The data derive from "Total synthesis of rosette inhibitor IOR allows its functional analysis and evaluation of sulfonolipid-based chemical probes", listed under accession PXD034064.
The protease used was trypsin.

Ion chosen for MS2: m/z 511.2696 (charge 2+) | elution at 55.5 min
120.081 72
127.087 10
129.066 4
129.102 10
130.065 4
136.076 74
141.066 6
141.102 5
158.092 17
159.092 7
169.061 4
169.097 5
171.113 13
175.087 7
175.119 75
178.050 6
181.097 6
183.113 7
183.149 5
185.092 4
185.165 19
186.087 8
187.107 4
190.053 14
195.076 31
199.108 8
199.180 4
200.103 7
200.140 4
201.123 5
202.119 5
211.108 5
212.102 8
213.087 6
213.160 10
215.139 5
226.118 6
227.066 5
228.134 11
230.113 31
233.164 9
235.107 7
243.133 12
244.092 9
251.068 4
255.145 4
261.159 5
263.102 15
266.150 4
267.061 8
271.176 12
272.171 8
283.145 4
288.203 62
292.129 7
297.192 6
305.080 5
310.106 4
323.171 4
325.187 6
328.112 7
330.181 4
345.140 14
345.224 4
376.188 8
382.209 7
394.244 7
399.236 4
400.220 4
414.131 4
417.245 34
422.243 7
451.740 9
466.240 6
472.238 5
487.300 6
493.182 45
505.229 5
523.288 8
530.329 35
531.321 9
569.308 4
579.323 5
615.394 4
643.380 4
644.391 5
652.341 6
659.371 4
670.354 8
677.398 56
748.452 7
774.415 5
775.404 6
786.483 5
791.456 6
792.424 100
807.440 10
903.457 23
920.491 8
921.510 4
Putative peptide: TQDFIELR (confidence 99%)
PTMs: none | Formula: C45H72N12O15 | Calculated monoisotopic mass: 1020.5240 Da | Precursor mass error: +0.6 ppm | Matched intensity: 54% | Cleavages seen: 7 of 7 | Protein match: Uncharacterized protein (PTSG_04853, F2U9W3) | Location: 397-404 | Neutral mass: 1020.525 Da
Fragment ions: 120.081 imm. F; 158.092 y1-NH3; 175.119 y1; 202.119 a2; 212.102 b2-H2O; 213.087 b2-NH3; 215.139 int(IE-CO); 230.113 b2; 233.164 int(FI-CO); 235.107 int(DF-CO); 243.133 int(IE); 244.092 int(QD); 261.159 int(FI); 263.102 int(DF); 271.176 y2-NH3; 288.203 y2; 328.112 b3-NH3; 345.140 b3; 376.188 int(DFI); 399.236 y3-H2O; 400.220 y3-NH3; 417.245 y3; 451.740 y7-H2O++; 505.229 int(DFIE); 530.329 y4; 677.398 y5; 774.415 y6-H2O; 775.404 y6-NH3; 792.424 y6; 903.457 y7-NH3; 920.491 y7